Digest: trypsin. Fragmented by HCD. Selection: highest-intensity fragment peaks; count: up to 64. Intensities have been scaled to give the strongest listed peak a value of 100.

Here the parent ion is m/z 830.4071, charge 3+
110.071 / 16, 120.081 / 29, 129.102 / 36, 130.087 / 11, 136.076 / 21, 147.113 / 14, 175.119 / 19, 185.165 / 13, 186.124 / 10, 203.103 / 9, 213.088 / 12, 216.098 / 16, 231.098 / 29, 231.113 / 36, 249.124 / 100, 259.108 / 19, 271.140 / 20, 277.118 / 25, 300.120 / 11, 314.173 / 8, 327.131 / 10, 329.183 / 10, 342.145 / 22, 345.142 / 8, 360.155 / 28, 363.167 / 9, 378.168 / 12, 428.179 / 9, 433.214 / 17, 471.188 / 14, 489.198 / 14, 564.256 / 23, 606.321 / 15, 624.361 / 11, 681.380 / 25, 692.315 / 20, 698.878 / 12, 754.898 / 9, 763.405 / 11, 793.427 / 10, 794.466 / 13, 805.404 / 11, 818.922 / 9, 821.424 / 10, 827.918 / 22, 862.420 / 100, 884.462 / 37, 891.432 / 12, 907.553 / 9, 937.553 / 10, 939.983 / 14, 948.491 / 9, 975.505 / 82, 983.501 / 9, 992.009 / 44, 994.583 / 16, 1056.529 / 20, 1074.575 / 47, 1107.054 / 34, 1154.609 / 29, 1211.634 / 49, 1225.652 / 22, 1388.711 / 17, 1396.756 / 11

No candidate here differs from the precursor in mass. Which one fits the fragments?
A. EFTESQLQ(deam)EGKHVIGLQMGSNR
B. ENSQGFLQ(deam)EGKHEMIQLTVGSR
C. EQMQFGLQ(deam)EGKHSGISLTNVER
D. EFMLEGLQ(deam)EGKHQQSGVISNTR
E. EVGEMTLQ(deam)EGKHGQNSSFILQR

EFTESQLQ(deam)EGKHVIGLQMGSNR, candidate A.

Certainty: 99%
Assigned peaks:
imm(H)	110.071
imm(F)	120.081
y1	175.119
internal GK	186.124
internal TE-CO	203.103
internal TE-H2O	213.088
internal SQ	216.098
internal TE	231.098
a2	249.124
b2-H2O	259.108
b2	277.118
internal ESQ-H2O	327.131
internal SQL	329.183
internal ESQ	345.142
b3-H2O	360.155
b3	378.168
y4	433.214
b4-H2O	489.198
y5	564.256
y11²⁺	606.321
y6	692.315
y13²⁺	698.878
y14²⁺	763.405
y7	805.404
y15-H2O²⁺	818.922
y15²⁺	827.918
y8	862.420
y16²⁺	884.462
y17-NH3²⁺	939.983
y17²⁺	948.491
y9	975.505
y18-NH3²⁺	983.501
y18²⁺	992.009
y19²⁺	1056.529
y10	1074.575
y20²⁺	1107.054
y11	1211.634
y13	1396.756